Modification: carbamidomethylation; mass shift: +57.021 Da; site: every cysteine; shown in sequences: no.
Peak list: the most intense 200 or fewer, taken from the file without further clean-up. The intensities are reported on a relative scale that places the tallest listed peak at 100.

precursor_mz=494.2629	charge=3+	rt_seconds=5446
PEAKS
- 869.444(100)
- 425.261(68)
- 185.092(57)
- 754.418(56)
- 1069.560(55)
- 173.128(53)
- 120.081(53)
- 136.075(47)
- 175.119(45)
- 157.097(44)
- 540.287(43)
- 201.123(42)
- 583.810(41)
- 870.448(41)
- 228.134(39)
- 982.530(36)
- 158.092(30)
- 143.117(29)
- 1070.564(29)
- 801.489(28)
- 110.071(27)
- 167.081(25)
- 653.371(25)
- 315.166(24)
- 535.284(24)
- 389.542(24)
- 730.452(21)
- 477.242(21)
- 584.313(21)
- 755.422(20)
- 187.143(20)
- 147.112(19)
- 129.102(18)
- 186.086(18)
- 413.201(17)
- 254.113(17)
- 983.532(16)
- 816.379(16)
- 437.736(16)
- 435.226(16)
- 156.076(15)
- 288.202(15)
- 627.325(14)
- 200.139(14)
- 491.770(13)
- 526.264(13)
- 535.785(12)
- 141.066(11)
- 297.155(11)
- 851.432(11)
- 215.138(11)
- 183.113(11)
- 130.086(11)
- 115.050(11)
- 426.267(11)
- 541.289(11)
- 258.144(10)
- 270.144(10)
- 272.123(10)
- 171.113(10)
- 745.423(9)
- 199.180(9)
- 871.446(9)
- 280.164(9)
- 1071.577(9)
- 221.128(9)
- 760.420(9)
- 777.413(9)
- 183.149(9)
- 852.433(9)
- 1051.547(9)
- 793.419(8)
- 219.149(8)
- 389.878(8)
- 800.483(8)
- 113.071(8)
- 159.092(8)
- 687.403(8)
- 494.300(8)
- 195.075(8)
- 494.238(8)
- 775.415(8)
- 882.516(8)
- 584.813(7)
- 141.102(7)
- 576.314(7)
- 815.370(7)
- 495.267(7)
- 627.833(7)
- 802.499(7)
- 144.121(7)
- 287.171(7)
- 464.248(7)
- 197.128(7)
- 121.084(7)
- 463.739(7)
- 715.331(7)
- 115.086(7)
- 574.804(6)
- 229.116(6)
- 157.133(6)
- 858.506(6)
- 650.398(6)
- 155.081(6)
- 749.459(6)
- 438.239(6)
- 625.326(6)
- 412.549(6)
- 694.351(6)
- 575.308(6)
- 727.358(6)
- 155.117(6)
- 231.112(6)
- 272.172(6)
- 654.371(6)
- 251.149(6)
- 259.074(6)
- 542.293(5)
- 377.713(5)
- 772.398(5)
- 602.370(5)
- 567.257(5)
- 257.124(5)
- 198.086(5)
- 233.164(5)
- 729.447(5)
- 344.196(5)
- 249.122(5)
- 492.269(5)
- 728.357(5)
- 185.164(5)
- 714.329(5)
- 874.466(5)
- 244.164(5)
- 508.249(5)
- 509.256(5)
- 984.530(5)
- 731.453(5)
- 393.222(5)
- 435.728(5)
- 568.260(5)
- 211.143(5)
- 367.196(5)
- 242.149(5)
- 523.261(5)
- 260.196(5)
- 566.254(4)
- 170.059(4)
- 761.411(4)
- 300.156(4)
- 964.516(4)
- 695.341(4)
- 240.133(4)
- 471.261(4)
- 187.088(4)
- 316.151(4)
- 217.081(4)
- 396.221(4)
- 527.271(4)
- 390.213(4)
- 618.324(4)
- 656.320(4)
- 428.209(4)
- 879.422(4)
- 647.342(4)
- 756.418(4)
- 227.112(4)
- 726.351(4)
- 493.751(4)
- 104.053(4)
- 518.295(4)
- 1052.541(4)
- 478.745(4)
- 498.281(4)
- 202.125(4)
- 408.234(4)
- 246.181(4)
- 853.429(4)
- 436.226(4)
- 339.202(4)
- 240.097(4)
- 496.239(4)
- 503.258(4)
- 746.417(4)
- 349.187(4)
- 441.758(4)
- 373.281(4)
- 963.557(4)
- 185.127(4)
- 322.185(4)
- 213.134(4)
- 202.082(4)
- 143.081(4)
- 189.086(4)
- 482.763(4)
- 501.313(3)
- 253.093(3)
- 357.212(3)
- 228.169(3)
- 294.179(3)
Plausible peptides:
  GGLSPSIDTLDHIR | 99%
Modified residues: none
Monoisotopic mass: 1479.7682 Da
Backbone bonds with an ion: 12 of 13
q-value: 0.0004
Precursor neutral mass: 1479.767 Da
Cleavage: one end was not made by the enzyme
Identified fragments: immonium H (110.071); b2 (115.050); internal GL-CO (143.117); internal GL-CO M+1 (144.121); internal SP-CO (157.097); y1-NH3 (158.092); internal SP-H2O (167.081); internal GL (171.113); internal LS-CO (173.128); y1 (175.119); internal LS-H2O (183.113); internal SP (185.092); internal TL-CO (187.143); internal DT-CO (189.086); internal TL-H2O (197.128); a3 (200.139); internal LS (201.123); internal LS M+1 (202.125); y3²⁺ (213.134); internal TL (215.138); internal DT (217.081); b3 (228.134); internal ID (229.116); internal GLS-H2O (240.133); internal HI (251.149); internal DH (253.093); internal SPS-H2O (254.113); internal GLS (258.144); internal SPS (272.123); a4 (287.171); y2 (288.202); b4-H2O (297.155); b4 (315.166); internal SID (316.151); y6²⁺ (377.713); y3-NH3 (408.234); internal PSID (413.201); y3 (425.261); y3 M+1 (426.267); y7²⁺ (435.226); y7²⁺ M+1 (435.728); y7²⁺ M+2 (436.226); y8-H2O²⁺ (482.763); y8²⁺ (491.770); y8²⁺ M+1 (492.269); y4-NH3 (523.261); y9²⁺ (535.284); y9²⁺ M+1 (535.785); y4 (540.287); y4 M+1 (541.289); y4 M+2 (542.293); y10-H2O²⁺ (574.804); y10-H2O²⁺ M+1 (575.308); y10²⁺ (583.810); y10²⁺ M+1 (584.313); y10²⁺ M+2 (584.813); y11-H2O²⁺ (618.324); y11²⁺ (627.325); y5 (653.371); y5 M+1 (654.371); b8 (727.358); b8 M+1 (728.357); y6 (754.418); y6 M+1 (755.422); y7-H2O (851.432); y7-H2O M+1 (852.433); y7-H2O M+2 (853.429); y7 (869.444); y7 M+1 (870.448); y7 M+2 (871.446); y8-H2O (964.516); y8 (982.530); y8 M+1 (983.532); y8 M+2 (984.530); y9-H2O (1051.547); y9 (1069.560); y9 M+1 (1070.564); y9 M+2 (1071.577)

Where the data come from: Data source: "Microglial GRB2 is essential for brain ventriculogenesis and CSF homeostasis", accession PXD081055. The specimen is from Mus musculus. The study asks how loss of the adaptor protein GRB2 in microglia affects brain development and cerebrospinal fluid homeostasis. Whole brains from control (Grb2 fl/fl) mice and hydrocephalic mice with microglia-specific Grb2 deletion (Cx3cr1-Cre Grb2 fl/fl) were compared by label-free proteomics. Conditions of this sample: material: whole brain; genotype: wild type (Grb2 fl/fl control). The peptides result from digestion with trypsin. The measurements used Q Exactive Plus as the mass spectrometer and HCD for fragmentation.